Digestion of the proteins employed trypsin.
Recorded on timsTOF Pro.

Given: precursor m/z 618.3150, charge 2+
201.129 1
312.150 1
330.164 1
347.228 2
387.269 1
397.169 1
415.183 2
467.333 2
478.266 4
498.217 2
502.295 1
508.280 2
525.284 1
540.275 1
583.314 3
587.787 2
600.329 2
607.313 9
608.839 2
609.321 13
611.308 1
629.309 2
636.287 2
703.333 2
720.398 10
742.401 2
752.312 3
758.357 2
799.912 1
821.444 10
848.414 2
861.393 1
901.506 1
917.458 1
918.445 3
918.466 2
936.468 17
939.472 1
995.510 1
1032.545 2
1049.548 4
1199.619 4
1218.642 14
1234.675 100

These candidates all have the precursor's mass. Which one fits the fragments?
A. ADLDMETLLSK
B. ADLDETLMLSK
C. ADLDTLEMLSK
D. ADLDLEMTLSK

Option C. Matches among the b and y ions: 6 for A, 8 for B, 11 for C and 6 for D.

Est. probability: 0.99
What each peak is: [(347.228, "y(3)"), (478.266, "y(4)"), (607.313, "y(5)"), (720.398, "y(6)"), (821.444, "y(7)"), (936.468, "y(8)"), (1049.548, "y(9)"), (525.284, "y(9)++"), (415.183, "b(4)"), (629.309, "b(6)"), (758.357, "b(7)"), (918.466, "y(8)-H2O"), (1032.545, "y(9)-NH3"), (397.169, "b(4)-H2O"), (498.217, "b(5)-H2O"), (611.308, "b(6)-H2O"), (330.164, "internal-LDT")]